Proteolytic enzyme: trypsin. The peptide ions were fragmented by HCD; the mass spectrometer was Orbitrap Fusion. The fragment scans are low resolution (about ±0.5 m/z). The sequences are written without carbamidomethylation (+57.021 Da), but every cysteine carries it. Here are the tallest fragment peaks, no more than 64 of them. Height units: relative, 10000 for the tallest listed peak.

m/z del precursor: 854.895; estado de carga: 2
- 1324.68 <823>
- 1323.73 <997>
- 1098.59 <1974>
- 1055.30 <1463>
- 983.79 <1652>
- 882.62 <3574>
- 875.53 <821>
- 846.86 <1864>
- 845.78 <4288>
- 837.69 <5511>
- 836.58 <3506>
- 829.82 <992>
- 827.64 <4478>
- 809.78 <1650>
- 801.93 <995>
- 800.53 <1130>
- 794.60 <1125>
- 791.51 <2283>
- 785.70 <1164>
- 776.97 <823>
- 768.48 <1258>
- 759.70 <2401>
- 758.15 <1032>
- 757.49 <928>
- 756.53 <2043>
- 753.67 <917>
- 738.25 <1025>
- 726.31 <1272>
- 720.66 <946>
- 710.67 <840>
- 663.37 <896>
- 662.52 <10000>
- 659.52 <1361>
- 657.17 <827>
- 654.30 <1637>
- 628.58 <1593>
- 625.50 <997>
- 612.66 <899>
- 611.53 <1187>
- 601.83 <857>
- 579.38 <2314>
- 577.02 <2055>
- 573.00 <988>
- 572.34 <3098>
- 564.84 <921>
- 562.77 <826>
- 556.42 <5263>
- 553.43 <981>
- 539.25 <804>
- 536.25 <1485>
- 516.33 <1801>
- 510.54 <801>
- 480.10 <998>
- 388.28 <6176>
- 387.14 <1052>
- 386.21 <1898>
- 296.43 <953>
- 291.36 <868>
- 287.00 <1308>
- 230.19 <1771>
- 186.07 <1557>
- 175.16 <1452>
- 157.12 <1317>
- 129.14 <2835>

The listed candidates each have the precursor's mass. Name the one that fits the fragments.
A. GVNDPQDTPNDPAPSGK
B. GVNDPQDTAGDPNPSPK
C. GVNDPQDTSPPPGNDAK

Option A.

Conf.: very strong
Peaks accounted for: y13 2+ = 662.52, y4 = 388.28, y6 = 556.42, b8 = 827.64, prec-H2O 2+ = 845.78, y9 = 882.62, a2 or y1-H2O = 129.14, y11 = 1098.59, b4 = 386.21, y10 = 983.79, b2 = 157.12, b7 = 726.31, b6 = 611.53, y8 = 785.70, y13 = 1323.73, y3 = 291.36, y15 2+ = 776.97, y13 isotope = 1324.68